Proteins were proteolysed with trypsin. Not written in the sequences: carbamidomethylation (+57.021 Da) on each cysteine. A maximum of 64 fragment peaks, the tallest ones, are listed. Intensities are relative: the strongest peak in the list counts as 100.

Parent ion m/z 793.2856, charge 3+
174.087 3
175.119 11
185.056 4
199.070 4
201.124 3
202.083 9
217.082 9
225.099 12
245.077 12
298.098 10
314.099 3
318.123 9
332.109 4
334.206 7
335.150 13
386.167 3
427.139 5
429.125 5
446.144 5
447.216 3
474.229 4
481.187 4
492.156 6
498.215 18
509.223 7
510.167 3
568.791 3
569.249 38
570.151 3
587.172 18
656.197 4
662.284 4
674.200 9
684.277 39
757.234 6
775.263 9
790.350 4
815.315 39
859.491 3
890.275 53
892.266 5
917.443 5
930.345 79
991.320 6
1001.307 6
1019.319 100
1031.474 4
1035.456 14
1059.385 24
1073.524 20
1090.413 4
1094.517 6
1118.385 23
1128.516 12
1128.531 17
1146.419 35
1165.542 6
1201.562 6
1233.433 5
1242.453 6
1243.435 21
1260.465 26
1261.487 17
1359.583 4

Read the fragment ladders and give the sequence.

Given a precursor m/z of 793.2856 and a charge of 3+, the neutral mass equals 2376.835 Da.

y ions, from the C-terminus, starting at water plus a proton (19.018):
y1 175.119: +156.101 = R
y2 335.150: +160.031 = C(+57.02)
y3 498.215: +163.065 = Y
y4 569.249: +71.034 = A
y5 684.277: +115.028 = D
y6 815.315: +131.038 = M
y7 930.345: +115.030 = D
y8 1059.385: +129.040 = E
y9 1146.419: +87.034 = S
y10 1260.465: +114.046 = N
What remains between the final y ion and the whole peptide (MH+)? 1117.38 = a gap of unknown composition

Start at 1.007 (a proton) and follow the b series from the N-terminus:
b2 298.098: +297.091 = a mass that would fit C(+57.02) + H
b3 427.139: +129.041 = E
b4 587.172: +160.033 = C(+57.02)
b5 674.200: +87.028 = S
b7 890.275: +216.075 = a mass that would fit D + T, or E + S
b8 1019.319: +129.044 = E
b9 1118.385: +99.066 = V

Partial sequence: (297.091 Da)ECS(216.075 Da)EVNSEDMDAYCR.

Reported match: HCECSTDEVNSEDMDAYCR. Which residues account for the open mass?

297.091: HC(+57.02), 297.090 by calculation
216.075: TD, 216.075 by calculation
Whole peptide: calculated 2376.835 Da, measured 2376.835.

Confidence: 0.99
Ions assigned: 174.087 -> internal NS-28; 175.119 -> y1; 199.070 -> internal TD-18; 202.083 -> internal NS; 217.082 -> internal TD; 245.077 -> internal DE; 298.098 -> b2; 314.099 -> internal SED-18; 318.123 -> y2-17; 332.109 -> internal SED; 335.150 -> y2; 427.139 -> b3; 481.187 -> y3-17; 498.215 -> y3; 510.167 -> b8^2; 569.249 -> y4; 587.172 -> b4; 656.197 -> b5-18; 674.200 -> b5; 684.277 -> y5; 757.234 -> b6-18; 815.315 -> y6; 890.275 -> b7; 930.345 -> y7; 991.320 -> a8; 1001.307 -> b8-18; 1019.319 -> b8; 1059.385 -> y8; 1118.385 -> b9; 1146.419 -> y9; 1242.453 -> y10-18; 1243.435 -> y10-17; 1260.465 -> y10